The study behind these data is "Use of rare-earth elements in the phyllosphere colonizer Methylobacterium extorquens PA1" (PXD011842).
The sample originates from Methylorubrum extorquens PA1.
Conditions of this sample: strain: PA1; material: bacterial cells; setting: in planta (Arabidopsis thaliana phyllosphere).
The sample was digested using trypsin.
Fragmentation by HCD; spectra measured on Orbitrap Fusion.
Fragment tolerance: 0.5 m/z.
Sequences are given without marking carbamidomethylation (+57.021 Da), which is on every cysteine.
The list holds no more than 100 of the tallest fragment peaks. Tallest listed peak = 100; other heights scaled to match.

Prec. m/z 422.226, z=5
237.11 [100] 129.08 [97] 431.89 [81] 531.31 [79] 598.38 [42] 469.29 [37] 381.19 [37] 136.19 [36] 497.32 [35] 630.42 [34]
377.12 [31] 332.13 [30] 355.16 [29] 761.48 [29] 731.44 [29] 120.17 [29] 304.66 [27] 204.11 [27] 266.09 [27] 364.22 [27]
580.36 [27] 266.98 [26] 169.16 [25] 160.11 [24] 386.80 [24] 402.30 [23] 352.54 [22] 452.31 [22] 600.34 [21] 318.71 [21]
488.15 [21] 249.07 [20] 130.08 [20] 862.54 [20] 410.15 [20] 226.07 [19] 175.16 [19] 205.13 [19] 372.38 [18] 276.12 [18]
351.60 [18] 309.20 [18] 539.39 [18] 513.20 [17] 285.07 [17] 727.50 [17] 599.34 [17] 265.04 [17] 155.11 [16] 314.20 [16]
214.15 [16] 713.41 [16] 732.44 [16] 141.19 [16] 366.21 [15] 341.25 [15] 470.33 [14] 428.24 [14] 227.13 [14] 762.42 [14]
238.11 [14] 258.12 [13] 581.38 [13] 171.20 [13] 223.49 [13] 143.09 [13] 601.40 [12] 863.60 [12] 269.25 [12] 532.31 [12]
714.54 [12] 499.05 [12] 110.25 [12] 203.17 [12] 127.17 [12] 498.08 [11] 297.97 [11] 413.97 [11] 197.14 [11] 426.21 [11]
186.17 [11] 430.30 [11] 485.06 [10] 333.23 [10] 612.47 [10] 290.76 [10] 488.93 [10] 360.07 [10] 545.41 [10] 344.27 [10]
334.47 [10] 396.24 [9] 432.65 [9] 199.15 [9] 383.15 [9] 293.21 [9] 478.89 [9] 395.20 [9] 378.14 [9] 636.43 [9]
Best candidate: FKTPSGIIGNVMTYEHKGK 99%
Molecular formula: C95H151N25O27S; Calculated mass: 2106.0932 Da; Share of listed intensity explained: 34%; Bond coverage: 9 of 18; Neutral mass: 2106.094 Da; Stretches of unproven order: F1-K2, P4-I7, I8-M12, G18-K19
Peak labels: y1-H2O+ at 129.08, y7++ at 431.89, y5+ at 598.38, y4+ at 469.29, y6++ at 381.19, imm. Y at 136.19, y13+++ or y8++ at 497.32, b3+ at 377.12, y3+ at 332.13, y6+ at 761.48, b7+ at 731.44, y2+ at 204.11, y5-H2O+ at 580.36, b6-H2O+ at 600.34, b2+ at 276.12, y5+ isotope at 599.34, y3-H2O+ at 314.20, b7-H2O+ at 713.41, b7+ isotope at 732.44, y4+ isotope at 470.33, y6+ isotope at 762.42, b2-H2O+ at 258.12, y5-H2O+ isotope at 581.38, b3+ isotope at 378.14